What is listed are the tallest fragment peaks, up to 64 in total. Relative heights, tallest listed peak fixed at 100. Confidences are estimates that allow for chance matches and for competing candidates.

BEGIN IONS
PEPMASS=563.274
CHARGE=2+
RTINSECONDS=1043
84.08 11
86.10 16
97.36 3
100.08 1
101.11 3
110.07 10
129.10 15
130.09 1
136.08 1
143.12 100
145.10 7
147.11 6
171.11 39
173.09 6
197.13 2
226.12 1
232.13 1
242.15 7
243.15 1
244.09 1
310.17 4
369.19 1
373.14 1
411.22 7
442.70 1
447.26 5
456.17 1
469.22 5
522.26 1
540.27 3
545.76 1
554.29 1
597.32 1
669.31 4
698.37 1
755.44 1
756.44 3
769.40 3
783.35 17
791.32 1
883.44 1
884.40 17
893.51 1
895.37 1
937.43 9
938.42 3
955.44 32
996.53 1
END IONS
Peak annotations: 84.08 -> immonium K-NH3 | 86.10 -> immonium L/I | 101.11 -> immonium K | 129.10 -> y1-H2O | 130.09 -> y1-NH3 | 136.08 -> immonium Y | 143.12 -> a2 | 145.10 -> internal AT-CO | 147.11 -> y1 | 171.11 -> b2 | 173.09 -> internal AT | 242.15 -> b3 | 244.09 -> internal NE | 310.17 -> y2 | 373.14 -> internal NEE | 411.22 -> y3 | 442.70 -> y7(2+) | 469.22 -> y8-H2O(2+) | 522.26 -> y4-H2O | 540.27 -> y4 | 669.31 -> y5 | 783.35 -> y6 | 884.40 -> y7 | 937.43 -> y8-H2O | 938.42 -> y8-NH3 | 955.44 -> y8
Plausible peptides: {"GIATNEETYK": 0.99}
Modifications: none | Elemental formula: C48H76N12O19 | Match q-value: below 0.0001

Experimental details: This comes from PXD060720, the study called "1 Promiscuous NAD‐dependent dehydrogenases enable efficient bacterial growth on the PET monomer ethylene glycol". This sample is of Paracoccus denitrificans SD1 origin. Experimental condition: material: cells. Enzymatic digestion was performed using trypsin. Instrument: Orbitrap Exploris 480, HCD.